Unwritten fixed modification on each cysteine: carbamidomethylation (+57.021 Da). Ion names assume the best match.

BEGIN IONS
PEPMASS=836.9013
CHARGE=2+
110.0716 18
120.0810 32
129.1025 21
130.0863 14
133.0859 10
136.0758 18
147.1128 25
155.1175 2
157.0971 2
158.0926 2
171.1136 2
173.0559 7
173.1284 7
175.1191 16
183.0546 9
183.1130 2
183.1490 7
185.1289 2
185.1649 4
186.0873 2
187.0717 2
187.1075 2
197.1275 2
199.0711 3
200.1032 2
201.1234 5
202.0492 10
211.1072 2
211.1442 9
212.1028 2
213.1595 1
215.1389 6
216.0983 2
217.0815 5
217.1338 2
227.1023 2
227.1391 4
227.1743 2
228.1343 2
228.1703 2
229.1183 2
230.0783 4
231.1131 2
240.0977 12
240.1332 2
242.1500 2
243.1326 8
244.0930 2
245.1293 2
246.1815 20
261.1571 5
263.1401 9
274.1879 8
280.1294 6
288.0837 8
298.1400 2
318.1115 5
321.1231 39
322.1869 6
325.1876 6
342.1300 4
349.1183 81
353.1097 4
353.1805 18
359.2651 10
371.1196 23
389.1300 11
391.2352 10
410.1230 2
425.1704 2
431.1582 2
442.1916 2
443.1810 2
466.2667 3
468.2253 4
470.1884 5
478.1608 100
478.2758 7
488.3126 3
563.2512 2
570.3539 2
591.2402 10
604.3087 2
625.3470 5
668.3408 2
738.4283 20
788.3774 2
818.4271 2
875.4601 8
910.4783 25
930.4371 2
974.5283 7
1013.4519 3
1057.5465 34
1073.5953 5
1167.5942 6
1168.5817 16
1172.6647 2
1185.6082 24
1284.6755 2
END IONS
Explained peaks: 175.12 -> y1 +R, 322.19 -> y2 +F, 478.28 -> y4 +GV, 625.35 -> y5 +F, 738.43 -> y6 +I, 910.48 -> y8 +GD, 1057.55 -> y9 +F, 1185.61 -> y10 +Q, 1284.68 -> y11 +V, 173.06 -> b2 +DG, 288.08 -> b3 +D, 389.13 -> b4 +T, 158.09 -> y1-17, 1167.59 -> y10-18, 1168.58 -> y10-17, 371.12 -> b4-18, 470.19 -> b5-18, 120.08 -> F immonium
Candidate sequences:
1. DGDTVQFGDIFGVFR 0.99
Mods: none; Formula: C76H109N19O24; Calculated mass: 1671.7893 Da; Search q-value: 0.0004; Neutral mass: 1671.788 Da; Stretches of unproven order: D1-G2, G8-D9, G12-V13

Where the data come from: The study's record names Spodoptera frugiperda and Trichoplusia ni. Sample details: strain: Sf21; material: cells; extract: tryptic peptides, high pH reversed-phase prefractionated; method: MaxQuant Andromeda peak list, HCD FTMS. Proteins were digested with trypsin. Multiply charged fragments may be listed at their singly charged m/z, since the data were charge-deconvoluted.